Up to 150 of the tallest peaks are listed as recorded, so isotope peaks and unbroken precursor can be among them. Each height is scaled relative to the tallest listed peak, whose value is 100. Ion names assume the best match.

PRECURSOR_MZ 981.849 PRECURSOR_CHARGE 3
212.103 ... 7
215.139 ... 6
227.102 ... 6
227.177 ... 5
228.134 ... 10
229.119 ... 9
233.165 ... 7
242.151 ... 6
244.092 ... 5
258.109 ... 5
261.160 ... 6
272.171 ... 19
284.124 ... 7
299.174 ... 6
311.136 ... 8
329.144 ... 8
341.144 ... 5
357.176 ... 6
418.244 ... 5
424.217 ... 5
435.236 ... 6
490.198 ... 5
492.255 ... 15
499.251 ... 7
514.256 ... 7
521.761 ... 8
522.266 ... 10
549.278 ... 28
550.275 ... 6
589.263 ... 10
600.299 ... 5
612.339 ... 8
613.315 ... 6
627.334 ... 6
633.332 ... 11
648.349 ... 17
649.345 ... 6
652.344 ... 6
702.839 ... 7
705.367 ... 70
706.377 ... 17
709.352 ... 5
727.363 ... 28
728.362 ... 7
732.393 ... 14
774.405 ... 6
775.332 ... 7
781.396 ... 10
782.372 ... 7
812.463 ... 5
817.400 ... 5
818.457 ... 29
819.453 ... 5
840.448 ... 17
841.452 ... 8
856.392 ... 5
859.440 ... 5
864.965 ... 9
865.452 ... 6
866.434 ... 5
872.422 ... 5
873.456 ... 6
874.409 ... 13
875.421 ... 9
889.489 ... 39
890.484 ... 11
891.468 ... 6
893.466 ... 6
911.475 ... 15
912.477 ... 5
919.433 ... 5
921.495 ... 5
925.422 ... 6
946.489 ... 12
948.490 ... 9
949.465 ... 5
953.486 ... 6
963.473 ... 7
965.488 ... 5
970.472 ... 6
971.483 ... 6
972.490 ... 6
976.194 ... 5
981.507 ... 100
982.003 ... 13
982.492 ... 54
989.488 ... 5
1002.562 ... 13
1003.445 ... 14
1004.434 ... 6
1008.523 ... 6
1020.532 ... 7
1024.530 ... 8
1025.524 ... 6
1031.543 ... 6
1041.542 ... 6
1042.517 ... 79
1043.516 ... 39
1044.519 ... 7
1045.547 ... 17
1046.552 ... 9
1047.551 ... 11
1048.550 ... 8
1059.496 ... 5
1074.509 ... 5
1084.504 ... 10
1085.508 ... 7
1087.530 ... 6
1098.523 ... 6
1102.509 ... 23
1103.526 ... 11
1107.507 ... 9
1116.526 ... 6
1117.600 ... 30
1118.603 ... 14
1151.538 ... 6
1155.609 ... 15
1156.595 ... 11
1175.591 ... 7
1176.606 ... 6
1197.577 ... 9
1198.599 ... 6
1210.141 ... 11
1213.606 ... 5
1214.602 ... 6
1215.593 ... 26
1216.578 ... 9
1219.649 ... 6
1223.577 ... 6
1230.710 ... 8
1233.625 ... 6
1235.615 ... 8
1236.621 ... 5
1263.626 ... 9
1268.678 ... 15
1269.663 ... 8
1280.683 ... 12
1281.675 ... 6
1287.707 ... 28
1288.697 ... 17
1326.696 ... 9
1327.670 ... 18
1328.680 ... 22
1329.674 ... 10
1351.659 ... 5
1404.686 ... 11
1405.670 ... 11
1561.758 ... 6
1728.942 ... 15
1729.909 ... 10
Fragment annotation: y2 +PR at 272.171, y3 +Y at 435.236, y4 +G at 492.255, y5 +G at 549.278, y6 +V at 648.349, y7 +G at 705.367, y8 +L at 818.457, y9 +A at 889.489, y10 +I at 1002.562, y11 +D at 1117.600, y13 +GL at 1287.707, y18 at 1728.942, y18²⁺ at 864.965, y19²⁺ +I at 921.495, b5 at 490.198, b6 +V at 589.263, b8 +AD at 775.332, b9 +V at 874.409, b10 +E at 1003.445, b11 +V at 1102.509, b12 +I at 1215.593, y26-NH3²⁺ at 1268.678, b9-H2O at 856.392, b11-H2O at 1084.504, b12-H2O at 1197.577, a11 at 1074.509, internal-ALG at 242.151, internal-PSGS at 329.144, internal-PSGSLG at 499.251, y8 iso1 at 819.453, y9 iso1 at 890.484, b11-H2O iso1 at 1085.508, y11 iso1 at 1118.603
First choice: MGDSVVADVEVIPSGSLGLDIALGVGGYPR
Conf.: 90%
Modifications: none; Share of listed intensity explained: 31%; Protein: Protein RecA (recA, A0A1H4LBG6); Location: 31-60; Residues the ladder does not order: M1-V5, A7-D8, P13-L17, G18-L19, P29-R30

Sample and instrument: Sample from Maribacter sp. MAR_2009_72. Conditions of this sample: strain: MAR_2009_72 (DSM 29384); material: cells; medium: HaHa_100V with 0.3 g/L casamino acids; treatment: galactose; dose: 2 g/L; time: harvest at OD600 0.25. The digestion used trypsin. Fragment spectra were generated by HCD and measured on Q Exactive HF.